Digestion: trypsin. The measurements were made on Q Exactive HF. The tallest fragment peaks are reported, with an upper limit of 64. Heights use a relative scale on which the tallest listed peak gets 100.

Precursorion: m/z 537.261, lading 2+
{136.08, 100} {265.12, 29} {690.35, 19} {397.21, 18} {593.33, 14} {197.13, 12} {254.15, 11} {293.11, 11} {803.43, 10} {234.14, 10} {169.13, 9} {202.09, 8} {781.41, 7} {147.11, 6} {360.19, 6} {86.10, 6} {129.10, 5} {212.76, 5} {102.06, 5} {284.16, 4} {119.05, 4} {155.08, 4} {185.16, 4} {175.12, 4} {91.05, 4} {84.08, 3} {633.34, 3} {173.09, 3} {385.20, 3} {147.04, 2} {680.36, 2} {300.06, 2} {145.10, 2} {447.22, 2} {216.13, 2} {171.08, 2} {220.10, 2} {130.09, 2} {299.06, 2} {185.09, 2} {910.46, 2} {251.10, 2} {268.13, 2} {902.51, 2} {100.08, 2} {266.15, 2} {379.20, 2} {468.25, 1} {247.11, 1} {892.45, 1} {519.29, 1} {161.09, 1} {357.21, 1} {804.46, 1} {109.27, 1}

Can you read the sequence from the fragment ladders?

Neutral mass 1072.507 Da (precursor m/z 537.261, 2+).

y-ion series, C-terminus onward, starting at 19.018 (water plus a proton):
y1 147.11: +128.09 = K
y2 234.14: +87.03 = S
y3 397.21: +163.07 = Y
y5 593.33: +196.12 = perhaps P + V (order unknown)
y6 680.36: +87.03 = S
y7 781.41: +101.05 = T
y8 910.46: +129.05 = E
The last y ion falls 163.05 short of MH+, which corresponds to Y

Partial sequence: YETS[gap 196.12]YSK.

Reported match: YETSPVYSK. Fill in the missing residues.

196.12 = PV (calculated 196.121)
Its calculated mass is 1072.508 Da, and the precursor gives 1072.507.

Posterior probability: 0.99
Annotation: 147.11 y1; 234.14 y2; 397.21 y3; 593.33 y5; 680.36 y6; 781.41 y7; 910.46 y8; 293.11 b2; 129.10 y1-H2O; 130.09 y1-NH3; 216.13 y2-H2O; 379.20 y3-H2O; 892.45 y8-H2O; 265.12 a2; 169.13 PV-CO internal; 185.09 SP internal; 197.13 PV internal; 251.10 YS internal; 266.15 SPV-H2O internal; 284.16 SPV internal; 360.19 PVY internal; 447.22 SPVY internal; 84.08 Imm-K-NH3; 102.06 Imm-E; 136.08 Imm-Y